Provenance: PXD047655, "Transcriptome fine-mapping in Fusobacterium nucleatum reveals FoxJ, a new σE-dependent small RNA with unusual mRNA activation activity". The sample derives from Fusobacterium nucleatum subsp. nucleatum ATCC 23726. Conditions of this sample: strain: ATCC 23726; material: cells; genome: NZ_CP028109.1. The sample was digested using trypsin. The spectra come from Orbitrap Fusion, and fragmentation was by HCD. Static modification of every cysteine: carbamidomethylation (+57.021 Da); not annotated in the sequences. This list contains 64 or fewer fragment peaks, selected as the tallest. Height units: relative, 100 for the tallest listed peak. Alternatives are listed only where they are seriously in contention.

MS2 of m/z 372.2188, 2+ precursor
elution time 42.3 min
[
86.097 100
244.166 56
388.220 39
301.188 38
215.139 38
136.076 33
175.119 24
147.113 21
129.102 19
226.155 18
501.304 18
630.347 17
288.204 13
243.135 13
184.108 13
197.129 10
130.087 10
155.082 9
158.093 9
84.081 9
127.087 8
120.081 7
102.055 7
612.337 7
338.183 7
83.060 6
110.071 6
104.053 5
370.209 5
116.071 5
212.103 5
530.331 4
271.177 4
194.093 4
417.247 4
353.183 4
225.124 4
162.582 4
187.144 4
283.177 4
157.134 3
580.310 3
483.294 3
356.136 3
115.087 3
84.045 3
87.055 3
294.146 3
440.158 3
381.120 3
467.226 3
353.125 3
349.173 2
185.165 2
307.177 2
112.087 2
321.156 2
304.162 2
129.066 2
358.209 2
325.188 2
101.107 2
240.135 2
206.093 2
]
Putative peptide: IELSGPK [0.99]
Modified residues: none | Monoisotopic mass: 742.4225 Da | Mass error: +0.7 ppm | Backbone bonds with an ion: 6 of 6 | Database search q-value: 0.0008 | From protein: Autotransporter domain-containing protein (HMPREF0397_1624, D5REI9) | Position in protein: 1678-1684 | Species: Fusobacterium nucleatum
Fragment annotation:
y1	147.113
y2	244.166
y3	301.188
y4	388.220
y5	501.304
y6	630.347
b2	243.135
y1-H2O	129.102
y1-NH3	130.087
y2-H2O	226.155
y3-H2O	283.177
y4-H2O	370.209
y5-H2O	483.294
y6-H2O	612.337
b2-H2O	225.124
a2	215.139
int GP-CO	127.087
int GP	155.082
Imm-E-H2O	84.045
Imm-K-NH3	84.081
Imm-L/I	86.097
Imm-K	101.107
Imm-E	102.055